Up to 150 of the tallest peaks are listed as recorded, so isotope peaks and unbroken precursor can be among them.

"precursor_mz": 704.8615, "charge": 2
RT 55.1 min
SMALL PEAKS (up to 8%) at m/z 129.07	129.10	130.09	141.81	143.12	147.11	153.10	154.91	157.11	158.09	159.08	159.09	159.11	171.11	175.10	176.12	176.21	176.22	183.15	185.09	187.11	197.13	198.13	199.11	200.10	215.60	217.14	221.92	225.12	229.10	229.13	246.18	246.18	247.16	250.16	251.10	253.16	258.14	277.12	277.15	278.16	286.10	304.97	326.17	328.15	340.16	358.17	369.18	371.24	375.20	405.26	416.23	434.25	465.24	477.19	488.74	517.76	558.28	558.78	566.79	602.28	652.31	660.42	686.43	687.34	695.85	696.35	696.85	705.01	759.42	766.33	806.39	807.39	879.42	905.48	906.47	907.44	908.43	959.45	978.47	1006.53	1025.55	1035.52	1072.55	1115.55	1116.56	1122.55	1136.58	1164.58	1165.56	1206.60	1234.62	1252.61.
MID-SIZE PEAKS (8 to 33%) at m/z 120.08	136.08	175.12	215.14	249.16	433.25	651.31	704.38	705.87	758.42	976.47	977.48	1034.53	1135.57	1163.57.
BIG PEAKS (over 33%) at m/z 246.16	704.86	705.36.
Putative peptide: YLRPLDFEEAR
Probability correct: 0.99
Also possible: none close
Mods: none | Share of listed intensity explained: 81% | Backbone bonds with an ion: 9 of 10 | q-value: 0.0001 | Protein match: KIF-binding protein (Kifbp, Q6ZPU9) | Precursor neutral mass: 1407.708 Da | Stretches of unproven order: Y1-L2
Ions assigned: 120.08 [imm. F], 136.08 [imm. Y], 157.11 [y(1)-18], 158.09 [y(1)-17], 175.12 [y(1)], 176.12 [y(1) M+1], 229.13 [y(2)-17], 246.16 [y(2)], 247.16 [y(2) M+1], 249.16 [a(2)], 250.16 [a(2) M+1], 277.15 [b(2)], 278.16 [b(2) M+1], 326.17 [int(PLD)], 358.17 [y(3)-17], 375.20 [y(3)], 405.26 [a(3)], 416.23 [b(3)-17], 433.25 [b(3)], 434.25 [b(3) M+1], 488.74 [y(8)(2+)], 517.76 [b(8)(2+)], 558.28 [y(9)-17(2+)], 558.78 [y(9)-17(2+) M+1], 566.79 [y(9)(2+)], 602.28 [int(PLDFE)], 651.31 [y(5)], 652.31 [y(5) M+1], 695.85 [parent-18(2+)], 696.35 [parent-17(2+)], 704.86 [parent(2+)], 705.36 [parent(2+) M+1], 705.87 [parent(2+) M+2], 758.42 [b(6)], 759.42 [b(6) M+1], 766.33 [y(6)], 879.42 [y(7)], 905.48 [b(7)], 959.45 [y(8)-17], 976.47 [y(8)], 977.48 [y(8) M+1], 1006.53 [a(8)], 1034.53 [b(8)], 1115.55 [y(9)-17], 1116.56 [y(9)-17 M+1], 1135.57 [a(9)], 1136.58 [a(9) M+1], 1163.57 [b(9)], 1164.58 [b(9) M+1]

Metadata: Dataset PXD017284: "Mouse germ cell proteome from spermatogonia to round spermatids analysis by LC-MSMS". The sample originates from Mus musculus. Sample details: material: male germ cells; fraction: fraction 2. Proteolysis: trypsin. Instrument: Q Exactive HF (fragmentation by HCD).